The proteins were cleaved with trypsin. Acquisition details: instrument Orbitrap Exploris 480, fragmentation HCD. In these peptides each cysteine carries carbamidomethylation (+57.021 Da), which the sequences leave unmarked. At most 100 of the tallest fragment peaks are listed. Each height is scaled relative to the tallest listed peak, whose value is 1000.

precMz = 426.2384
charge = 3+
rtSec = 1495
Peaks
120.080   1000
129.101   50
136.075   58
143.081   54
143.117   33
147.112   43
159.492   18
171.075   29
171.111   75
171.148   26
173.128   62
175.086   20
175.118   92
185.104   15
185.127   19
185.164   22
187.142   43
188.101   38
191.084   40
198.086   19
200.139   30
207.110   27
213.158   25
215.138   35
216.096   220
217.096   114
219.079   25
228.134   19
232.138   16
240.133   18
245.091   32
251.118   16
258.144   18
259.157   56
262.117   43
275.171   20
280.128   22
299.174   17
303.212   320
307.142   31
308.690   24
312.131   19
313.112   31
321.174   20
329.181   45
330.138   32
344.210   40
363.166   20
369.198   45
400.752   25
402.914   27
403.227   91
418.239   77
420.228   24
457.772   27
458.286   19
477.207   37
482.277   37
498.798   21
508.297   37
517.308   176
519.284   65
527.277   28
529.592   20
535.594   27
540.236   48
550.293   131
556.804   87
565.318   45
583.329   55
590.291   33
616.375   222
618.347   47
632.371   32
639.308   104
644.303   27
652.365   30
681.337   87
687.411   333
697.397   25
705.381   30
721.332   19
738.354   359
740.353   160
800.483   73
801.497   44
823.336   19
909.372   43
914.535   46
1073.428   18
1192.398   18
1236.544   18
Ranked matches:
1. FNTNIAVVDKR: 99%
Chemical formula: C56H93N17O17 | Calculated mass: 1275.6935 Da | Mass error: -0.1 ppm | Explained intensity: 56% | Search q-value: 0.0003 | Measured neutral mass: 1275.693 Da | Order taken from the database: none
Peak labels: [(175.118, "y1"), (303.212, "y2"), (418.239, "y3"), (517.308, "y4"), (259.157, "y4 2+"), (616.375, "y5"), (308.690, "y5 2+"), (687.411, "y6"), (344.210, "y6 2+"), (400.752, "y7 2+"), (914.535, "y8"), (457.772, "y8 2+"), (508.297, "y9 2+"), (565.318, "y10 2+"), (262.117, "b2"), (363.166, "b3"), (477.207, "b4"), (590.291, "b5"), (556.804, "y10-NH3 2+"), (245.091, "b2-NH3"), (644.303, "b6-NH3"), (143.117, "AV-CO internal"), (171.111, "AV internal"), (185.127, "IA internal"), (188.101, "NT-CO internal"), (198.086, "NT-H2O internal"), (200.139, "NI-CO internal"), (216.096, "NT internal"), (228.134, "NI internal"), (312.131, "NTN-H2O internal"), (329.181, "TNI internal"), (330.138, "NTN internal"), (120.080, "F immonium")]